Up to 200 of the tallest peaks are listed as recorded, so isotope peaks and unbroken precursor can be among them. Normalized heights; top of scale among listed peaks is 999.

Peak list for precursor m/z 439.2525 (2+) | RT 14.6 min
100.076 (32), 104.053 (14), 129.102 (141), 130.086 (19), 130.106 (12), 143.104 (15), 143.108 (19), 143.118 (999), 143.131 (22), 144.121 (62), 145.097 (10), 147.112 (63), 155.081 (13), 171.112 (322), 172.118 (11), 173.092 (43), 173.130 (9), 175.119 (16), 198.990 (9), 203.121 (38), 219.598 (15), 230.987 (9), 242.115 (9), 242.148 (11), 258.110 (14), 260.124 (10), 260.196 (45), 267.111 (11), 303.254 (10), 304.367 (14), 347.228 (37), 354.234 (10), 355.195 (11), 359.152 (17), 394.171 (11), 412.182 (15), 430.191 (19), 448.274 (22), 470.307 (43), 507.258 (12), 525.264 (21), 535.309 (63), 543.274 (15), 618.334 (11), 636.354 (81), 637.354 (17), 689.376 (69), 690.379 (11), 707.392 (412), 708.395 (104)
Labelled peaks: 129.102 [y1-H2O], 130.086 [y1-NH3], 130.106 [y1-H2O iso1], 143.118 [a2], 144.121 [a2 iso1], 145.097 [int AT-CO], 147.112 [y1], 155.081 [int AT-H2O], 171.112 [b2], 172.118 [b2 iso1], 173.092 [int AT], 242.115 [int ATS-H2O], 242.148 [b3], 260.124 [int ATS], 260.196 [y2], 347.228 [y3], 448.274 [y4], 535.309 [y5], 636.354 [y6], 637.354 [y6 iso1], 689.376 [y7-H2O], 690.379 [y7-H2O iso1], 707.392 [y7], 708.395 [y7 iso1]
Peptide: AVATSTSLK (confidence 0.99)
PTMs: none
Formula: C37H68N10O14
Theoretical neutral mass: 876.4916 Da
Cleavages seen: 7 of 8
Protein match: Uncharacterized protein (PCOR1329_LOCUS79703, A0ABN9XTJ8)
Residues: 492-500
Measured neutral mass: 876.490 Da

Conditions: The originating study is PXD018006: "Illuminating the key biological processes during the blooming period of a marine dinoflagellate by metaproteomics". Organism: Prorocentrum donghaiense. Experimental condition: material: cells (field phytoplankton); setting: coastal sea, dinoflagellate bloom area; extract: tryptic peptides, high-pH reversed-phase fraction. Digestion was done with trypsin. Note that the data were acquired on Q Exactive HF with HCD fragmentation.